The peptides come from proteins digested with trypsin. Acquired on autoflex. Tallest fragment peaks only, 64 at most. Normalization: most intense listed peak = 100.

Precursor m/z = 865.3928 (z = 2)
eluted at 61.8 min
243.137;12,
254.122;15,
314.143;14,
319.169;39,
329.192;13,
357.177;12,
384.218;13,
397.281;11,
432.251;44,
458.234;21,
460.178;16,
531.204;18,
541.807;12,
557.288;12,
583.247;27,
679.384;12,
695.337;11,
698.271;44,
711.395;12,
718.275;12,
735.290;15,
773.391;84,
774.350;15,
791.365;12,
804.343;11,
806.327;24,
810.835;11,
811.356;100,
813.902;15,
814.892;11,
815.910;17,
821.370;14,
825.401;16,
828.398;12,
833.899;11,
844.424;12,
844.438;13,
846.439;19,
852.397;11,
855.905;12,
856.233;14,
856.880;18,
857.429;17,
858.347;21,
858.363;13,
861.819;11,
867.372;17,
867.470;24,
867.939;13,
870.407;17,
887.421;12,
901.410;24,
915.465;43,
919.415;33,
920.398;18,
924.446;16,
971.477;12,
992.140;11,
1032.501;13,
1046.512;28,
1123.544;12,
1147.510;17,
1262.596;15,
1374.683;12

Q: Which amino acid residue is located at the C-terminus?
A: Arginine (R).

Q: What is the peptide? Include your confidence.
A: GFGTDEQAIIDC(triox)LGSR (high, 90%)

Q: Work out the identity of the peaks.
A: 319.17 is y3+ | 432.25 is y4+ | 583.25 is y5+ | 698.27 is y6+ | 811.36 is y7+ | 924.45 is y8+ | 1123.54 is y10+ | 735.29 is b7+ | 806.33 is b8+ | 919.42 is b9+ | 1032.50 is b10+ | 1147.51 is b11+ | 460.18 is b5-H2O+ | 718.28 is b7-NH3+ | 901.41 is b9-H2O+ | 856.88 is parent-NH3++

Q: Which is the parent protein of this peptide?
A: Annexin A11 (ANXA11, P50995), residues 215 to 230.

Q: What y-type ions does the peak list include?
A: y3, y4, y5, y6, y7, y8 and y10.

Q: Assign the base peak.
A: The ion y7+ gives the peak at m/z 811.356; it corresponds to the last 7 residues (IDCLGSR), charge 1+.